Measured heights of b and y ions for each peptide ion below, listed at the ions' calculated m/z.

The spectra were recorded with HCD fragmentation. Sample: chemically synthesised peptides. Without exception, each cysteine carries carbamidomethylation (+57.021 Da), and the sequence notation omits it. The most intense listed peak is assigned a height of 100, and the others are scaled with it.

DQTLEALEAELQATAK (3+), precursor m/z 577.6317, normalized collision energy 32
147.113(74) "y1+"
244.093(100) "b2+"
316.192(9) "y6++"
345.140(22) "b3+"
390.235(10) "y4+"
518.293(10) "y5+"
587.267(22) "b5+"
631.377(27) "y6+"
658.304(50) "b6+"
744.401(10) "y14++"
760.420(16) "y7+"
771.388(18) "b7+"
831.457(18) "y8+"
900.431(10) "b8+"
960.500(10) "y9+"
971.468(8) "b9+"

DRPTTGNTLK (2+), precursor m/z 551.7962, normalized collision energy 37
147.113(90) "y1+"
260.197(30) "y2+"
272.135(30) "b2+"
361.245(7) "y3+"
371.678(8) "b7++"
416.232(8) "y8++"
422.201(32) "b8++"
470.236(10) "b4+"
475.287(3) "y4+"
494.283(31) "y9++"
532.309(4) "y5+"
571.283(13) "b5+"
628.305(33) "b6+"
633.357(5) "y6+"
734.404(7) "y7+"
742.348(86) "b7+"
831.457(20) "y8+"
843.396(100) "b8+"
956.480(35) "b9+"

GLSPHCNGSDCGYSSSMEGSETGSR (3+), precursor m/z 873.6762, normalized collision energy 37
171.113(17) "b2+"
175.119(19) "y1+"
258.145(14) "b3+"
262.151(5) "y2+"
319.172(13) "y3+"
420.220(38) "y4+"
549.263(9) "y5+"
636.295(20) "y6+"
652.287(7) "b6+"
689.283(5) "y13++"
693.316(100) "y7+"
822.359(61) "y8+"
823.352(25) "b8+"
953.399(42) "y9+"
1025.411(8) "b10+"
1040.431(46) "y10+"
1127.463(36) "y11+"
1214.495(46) "y12+"
1242.463(17) "b12+"
1377.559(7) "y13+"
1405.526(6) "b13+"
1434.580(5) "y14+"

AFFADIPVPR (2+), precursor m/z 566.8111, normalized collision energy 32
175.119(3) "y1+"
219.113(47) "b2+"
272.172(13) "y2+"
366.181(17) "b3+"
371.240(2) "y3+"
437.218(3) "b4+"
468.293(100) "y4+"
552.245(7) "b5+"
581.377(52) "y5+"
696.404(39) "y6+"
767.441(41) "y7+"
914.509(49) "y8+"

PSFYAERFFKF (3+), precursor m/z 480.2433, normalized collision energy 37
166.086(100) "y1+"
185.092(67) "b2+"
294.181(39) "y2+"
332.160(17) "b3+"
426.206(23) "b7++"
441.250(6) "y3+"
472.753(5) "y7++"
495.224(5) "b4+"
499.740(3) "b8++"
554.285(13) "y8++"
566.261(2) "b5+"
588.318(3) "y4+"
627.819(3) "y9++"
671.335(2) "y10++"
695.304(1) "b6+"
744.419(17) "y5+"
851.405(6) "b7+"
873.462(34) "y6+"
944.499(89) "y7+"
998.473(3) "b8+"
1107.562(87) "y8+"
1145.542(1) "b9+"
1254.631(1) "y9+"

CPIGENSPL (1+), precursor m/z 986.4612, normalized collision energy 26
229.155(20) "y2+"
258.091(3) "b2+"
316.187(4) "y3+"
371.175(33) "b3+"
428.196(9) "b4+"
430.230(2) "y4+"
557.239(34) "b5+"
616.294(14) "y6+"
671.282(31) "b6+"
729.378(4) "y7+"
758.314(100) "b7+"
826.430(8) "y8+"
855.367(4) "b8+"

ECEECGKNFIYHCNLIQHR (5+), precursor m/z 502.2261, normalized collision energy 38
156.593(4) "y2++"
175.119(60) "y1+"
290.081(9) "b2+"
312.178(37) "y2+"
414.205(5) "y9+++"
419.123(6) "b3+"
440.236(100) "y3+"
470.743(6) "y7++"
539.272(24) "y8++"
553.320(29) "y4+"
620.804(8) "y9++"
653.986(3) "y15+++"
666.405(8) "y5+"
677.346(5) "y10++"
750.880(2) "y11++"
780.448(13) "y6+"
807.902(3) "y12++"
940.478(22) "y7+"
1077.537(3) "y8+"
1240.600(3) "y9+"

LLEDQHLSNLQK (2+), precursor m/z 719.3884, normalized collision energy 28
147.113(62) "y1+"
227.175(63) "b2+"
275.171(25) "y2+"
502.298(16) "y4+"
541.783(29) "y9++"
589.330(57) "y5+"
606.304(100) "y10++"
662.846(53) "y11++"
702.414(29) "y6+"
736.362(32) "b6+"
839.473(53) "y7+"
849.446(28) "b7+"
936.479(24) "b8+"
967.532(24) "y8+"
1050.521(24) "b9+"
1082.559(32) "y9+"
1163.605(40) "b10+"
1211.601(66) "y10+"
1291.664(16) "b11+"

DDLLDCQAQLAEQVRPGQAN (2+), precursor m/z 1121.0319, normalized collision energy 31
133.061(12) "y1+"
231.061(25) "b2+"
344.145(100) "b3+"
457.229(25) "b4+"
486.231(47) "y5+"
572.256(23) "b5+"
642.332(83) "y6+"
732.287(15) "b6+"
741.400(32) "y7+"
860.345(17) "b7+"
869.459(42) "y8+"
931.383(38) "b8+"
998.501(51) "y9+"
1069.538(96) "y10+"
1172.525(12) "b10+"
1182.623(60) "y11+"
1310.681(23) "y12+"
1381.718(32) "y13+"
1669.807(10) "y15+"
1755.833(14) "b15+"

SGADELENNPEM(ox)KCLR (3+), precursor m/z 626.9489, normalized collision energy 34
145.061(100) "b2+"
175.119(21) "y1+"
216.098(40) "b3+"
288.203(9) "y2+"
331.125(25) "b4+"
362.186(2) "y5++"
426.707(1) "y6++"
448.234(29) "y3+"
460.167(8) "b5+"
475.233(37) "y7++"
532.255(14) "y8++"
573.251(3) "b6+"
576.329(15) "y4+"
589.276(19) "y9++"
653.798(31) "y10++"
710.340(27) "y11++"
723.364(11) "y5+"
774.861(12) "y12++"
816.337(1) "b8+"
832.374(18) "y13++"
852.407(6) "y6+"
867.893(5) "y14++"
896.404(3) "y15++"
949.459(44) "y7+"
1063.502(8) "y8+"
1177.545(8) "y9+"
1306.588(4) "y10+"